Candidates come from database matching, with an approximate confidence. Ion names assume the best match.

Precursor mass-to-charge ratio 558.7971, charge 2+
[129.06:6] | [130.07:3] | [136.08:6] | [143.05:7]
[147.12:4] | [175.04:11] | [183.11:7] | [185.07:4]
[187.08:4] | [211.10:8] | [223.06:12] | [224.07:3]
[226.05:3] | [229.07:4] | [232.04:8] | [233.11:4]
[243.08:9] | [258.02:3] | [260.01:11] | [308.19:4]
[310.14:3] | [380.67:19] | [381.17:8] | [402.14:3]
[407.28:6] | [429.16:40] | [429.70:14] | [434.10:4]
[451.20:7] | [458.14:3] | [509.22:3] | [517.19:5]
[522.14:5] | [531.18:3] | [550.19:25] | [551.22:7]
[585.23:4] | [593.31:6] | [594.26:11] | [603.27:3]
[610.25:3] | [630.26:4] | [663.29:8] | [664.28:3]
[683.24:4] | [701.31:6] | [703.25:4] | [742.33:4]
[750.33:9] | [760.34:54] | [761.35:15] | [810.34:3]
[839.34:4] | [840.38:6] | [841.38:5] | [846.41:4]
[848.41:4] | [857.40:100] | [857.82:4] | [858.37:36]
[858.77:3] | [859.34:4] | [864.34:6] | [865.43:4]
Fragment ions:
y1	175.04
a2	232.04
b2	260.01
y6++	380.67
y7++	429.16
y3-NH3	434.10
y3	451.20
y8++	509.22
y4	550.19
y4 isotope	551.22
y5	663.29
y5 isotope	664.28
y6-H2O	742.33
y6	760.34
y6 isotope	761.35
y7-H2O	839.34
y7-NH3	840.38
y7	857.40
Candidates:
1. VC(+57.02)PPIVFER, 99%
Modifications: carbamidomethylation on C2
Matched intensity: 55%
Bond coverage: 7 of 8
From protein: Phospholipid/glycerol acyltransferase (Tery_2931, Q110H9)
Taxon: Trichodesmium erythraeum

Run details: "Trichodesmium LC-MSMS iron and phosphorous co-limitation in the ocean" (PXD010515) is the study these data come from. The sample comes from Trichodesmium erythraeum IMS101. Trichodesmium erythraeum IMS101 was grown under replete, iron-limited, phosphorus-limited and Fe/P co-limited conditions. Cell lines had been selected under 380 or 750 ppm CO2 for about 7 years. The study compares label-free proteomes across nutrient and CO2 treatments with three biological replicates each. Conditions of this sample: strain: IMS101. Digestion protease: trypsin. The instrument in this experiment was Orbitrap Fusion. Fragments were measured at unit resolution, so match them within 0.5 m/z.